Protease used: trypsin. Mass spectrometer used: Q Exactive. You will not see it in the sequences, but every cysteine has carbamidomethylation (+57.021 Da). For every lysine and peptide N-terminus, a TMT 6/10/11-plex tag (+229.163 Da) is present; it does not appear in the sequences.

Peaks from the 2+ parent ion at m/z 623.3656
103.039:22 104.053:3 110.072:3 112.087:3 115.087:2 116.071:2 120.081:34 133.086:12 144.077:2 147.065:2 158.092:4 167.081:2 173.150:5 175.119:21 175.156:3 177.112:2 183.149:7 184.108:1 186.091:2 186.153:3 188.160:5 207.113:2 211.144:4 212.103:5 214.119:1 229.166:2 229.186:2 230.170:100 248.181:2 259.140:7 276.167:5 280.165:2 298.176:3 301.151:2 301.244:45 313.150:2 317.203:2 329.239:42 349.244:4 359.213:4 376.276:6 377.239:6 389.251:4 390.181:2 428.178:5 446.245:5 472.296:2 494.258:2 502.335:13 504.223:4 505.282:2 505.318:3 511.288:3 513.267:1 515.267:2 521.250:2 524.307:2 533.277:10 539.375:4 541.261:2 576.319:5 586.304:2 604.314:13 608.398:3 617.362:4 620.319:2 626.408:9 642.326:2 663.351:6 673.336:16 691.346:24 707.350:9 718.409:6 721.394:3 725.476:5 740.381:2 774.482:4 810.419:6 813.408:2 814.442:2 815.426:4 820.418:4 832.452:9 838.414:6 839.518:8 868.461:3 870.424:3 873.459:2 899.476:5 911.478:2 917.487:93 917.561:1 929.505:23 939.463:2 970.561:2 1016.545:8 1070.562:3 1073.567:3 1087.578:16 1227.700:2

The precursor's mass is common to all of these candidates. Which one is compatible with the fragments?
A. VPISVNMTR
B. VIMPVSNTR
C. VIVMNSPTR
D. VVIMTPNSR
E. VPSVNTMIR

Choice A, VPISVNMTR. b and y ions matched in the spectrum: 12 for A, 6 for B, 5 for C, 3 for D and 3 for E.

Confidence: 0.99
Peak labels:
104.053	imm M
112.087	imm R-NH3
158.092	y1-NH3+
175.119	y1+
230.170	tag ion
259.140	y2-NH3+
276.167	y2+
280.165	internal PIS-H2O
298.176	internal PIS
301.151	internal SVN
301.244	a1+
329.239	b1+
390.181	y3-NH3+
504.223	y4-NH3+
511.288	internal PISVN
521.250	y4+
539.375	b3+
608.398	b4-H2O+
620.319	y5+
626.408	b4+
642.326	internal PISVNM
707.350	y6+
725.476	b5+
839.518	b6+
899.476	y8-H2O+
917.487	y8+
970.561	b7+